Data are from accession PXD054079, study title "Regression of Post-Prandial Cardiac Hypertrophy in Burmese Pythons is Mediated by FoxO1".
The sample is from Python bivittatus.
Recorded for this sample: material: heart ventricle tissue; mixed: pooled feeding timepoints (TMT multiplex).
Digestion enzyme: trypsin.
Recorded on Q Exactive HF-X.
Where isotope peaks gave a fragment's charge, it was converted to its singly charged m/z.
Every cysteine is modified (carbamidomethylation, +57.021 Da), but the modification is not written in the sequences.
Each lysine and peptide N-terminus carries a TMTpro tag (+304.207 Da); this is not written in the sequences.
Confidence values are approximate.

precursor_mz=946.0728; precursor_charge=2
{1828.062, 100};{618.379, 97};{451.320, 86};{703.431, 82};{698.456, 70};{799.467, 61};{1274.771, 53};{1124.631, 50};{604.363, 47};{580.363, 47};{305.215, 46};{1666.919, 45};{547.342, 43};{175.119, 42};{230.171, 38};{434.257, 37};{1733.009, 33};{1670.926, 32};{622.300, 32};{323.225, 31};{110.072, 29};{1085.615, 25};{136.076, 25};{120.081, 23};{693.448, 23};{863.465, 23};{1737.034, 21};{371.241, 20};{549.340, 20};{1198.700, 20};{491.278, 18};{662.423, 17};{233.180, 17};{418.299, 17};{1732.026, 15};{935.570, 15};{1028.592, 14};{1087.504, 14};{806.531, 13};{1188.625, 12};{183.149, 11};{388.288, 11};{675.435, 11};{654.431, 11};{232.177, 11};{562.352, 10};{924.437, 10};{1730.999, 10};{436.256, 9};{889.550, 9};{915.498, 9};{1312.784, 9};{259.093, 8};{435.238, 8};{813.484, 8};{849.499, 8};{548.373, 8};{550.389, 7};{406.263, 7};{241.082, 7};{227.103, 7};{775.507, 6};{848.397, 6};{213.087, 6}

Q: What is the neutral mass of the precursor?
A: It comes to 1890.131 Da, via (m/z − 1.00728) × 2.

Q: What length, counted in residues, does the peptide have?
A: 11 residues.

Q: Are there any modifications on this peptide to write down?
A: Negative.

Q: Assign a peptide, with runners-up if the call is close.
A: ELAPLQELIEK
P(correct): 0.99
Lower-ranked matches: none close

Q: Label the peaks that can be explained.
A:
m/z 305.215: intact tag
m/z 406.263: a_1
m/z 434.257: b_1
m/z 451.320: y_1
m/z 547.342: b_2
m/z 562.352: y_2-H2O
m/z 580.363: y_2
m/z 618.379: b_3
m/z 675.435: y_3-H2O
m/z 693.448: y_3
m/z 806.531: y_4
m/z 935.570: y_5
m/z 1085.615: b_7
m/z 1198.700: b_8

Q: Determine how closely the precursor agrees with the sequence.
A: The error is -0.7 ppm relative to the theoretical m/z of 946.0734.

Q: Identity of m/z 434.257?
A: At m/z 434.257: b_1, corresponding to the first residue (E), charge 1+.

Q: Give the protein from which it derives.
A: MOB kinase activator 1B (MOB1B, A0A9F2QXI9), residues 158 to 168.

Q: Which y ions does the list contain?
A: y1, y2, y3, y4 and y5.